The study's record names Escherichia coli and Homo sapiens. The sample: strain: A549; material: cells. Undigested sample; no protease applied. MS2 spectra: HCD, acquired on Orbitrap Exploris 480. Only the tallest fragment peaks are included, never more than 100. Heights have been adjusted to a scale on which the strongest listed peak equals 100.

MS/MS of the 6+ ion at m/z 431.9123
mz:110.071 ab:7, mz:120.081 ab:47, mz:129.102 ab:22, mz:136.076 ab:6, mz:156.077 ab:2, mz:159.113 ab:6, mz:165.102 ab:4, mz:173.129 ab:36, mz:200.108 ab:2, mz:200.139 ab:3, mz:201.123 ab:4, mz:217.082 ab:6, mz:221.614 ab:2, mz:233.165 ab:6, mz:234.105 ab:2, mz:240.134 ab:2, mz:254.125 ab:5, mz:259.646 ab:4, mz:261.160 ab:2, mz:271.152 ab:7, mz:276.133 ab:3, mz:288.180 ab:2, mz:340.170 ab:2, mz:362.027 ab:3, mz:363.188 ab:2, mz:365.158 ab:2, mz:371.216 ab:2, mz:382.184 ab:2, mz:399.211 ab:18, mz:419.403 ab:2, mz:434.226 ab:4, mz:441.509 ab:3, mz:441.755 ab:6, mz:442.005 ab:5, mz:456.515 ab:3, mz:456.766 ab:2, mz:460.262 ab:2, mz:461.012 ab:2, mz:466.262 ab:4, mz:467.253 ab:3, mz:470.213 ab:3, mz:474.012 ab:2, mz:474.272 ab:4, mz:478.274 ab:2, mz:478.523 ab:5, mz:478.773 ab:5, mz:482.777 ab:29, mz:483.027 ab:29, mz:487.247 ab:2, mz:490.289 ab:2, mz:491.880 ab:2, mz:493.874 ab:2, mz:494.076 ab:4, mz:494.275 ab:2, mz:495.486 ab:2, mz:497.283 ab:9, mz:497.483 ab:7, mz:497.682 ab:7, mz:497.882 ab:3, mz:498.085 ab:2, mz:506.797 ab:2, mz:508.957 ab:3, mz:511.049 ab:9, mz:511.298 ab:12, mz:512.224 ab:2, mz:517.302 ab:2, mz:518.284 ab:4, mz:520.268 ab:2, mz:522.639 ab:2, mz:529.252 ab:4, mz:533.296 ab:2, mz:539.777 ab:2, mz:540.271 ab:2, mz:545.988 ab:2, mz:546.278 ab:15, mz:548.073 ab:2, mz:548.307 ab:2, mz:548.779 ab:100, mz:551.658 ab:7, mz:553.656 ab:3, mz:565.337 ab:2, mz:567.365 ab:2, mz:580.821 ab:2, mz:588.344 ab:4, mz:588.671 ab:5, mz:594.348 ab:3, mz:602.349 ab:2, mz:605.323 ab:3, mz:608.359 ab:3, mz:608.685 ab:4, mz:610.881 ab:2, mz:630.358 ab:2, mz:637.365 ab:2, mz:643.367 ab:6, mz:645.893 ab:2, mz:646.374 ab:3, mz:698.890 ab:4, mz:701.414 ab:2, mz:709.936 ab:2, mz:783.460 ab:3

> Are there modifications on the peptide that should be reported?
Negative.

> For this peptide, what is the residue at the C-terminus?
Serine, S.

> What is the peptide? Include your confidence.
1. NRQFLFQKKHVGRSKAQVAKES (very strong, 99%)

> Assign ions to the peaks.
120.08 immonium F | 399.21 b3 | 546.28 b4 | 271.15 b2 | 110.07 immonium H | 551.66 y15^3 | 217.08 y2-H2O | 643.37 y17^3 | 254.13 b2-NH3 | 698.89 y13^2 | 518.28 a4 | 529.25 b4-NH3 | 466.26 y13^3 | 434.23 y4 | 508.96 y14^3 | 594.35 y16^3 | 363.19 y3 | 533.30 y5 | 371.22 a3 | 630.36 y12^2 | 382.18 b3-NH3 | 200.11 b3^2 | 580.82 y11^2

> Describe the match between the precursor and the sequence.
Expected m/z 431.9123; deviation -0.1 ppm.

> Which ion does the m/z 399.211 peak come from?
At m/z 399.211: b3, corresponding to the first 3 residues (NRQ), charge 1+.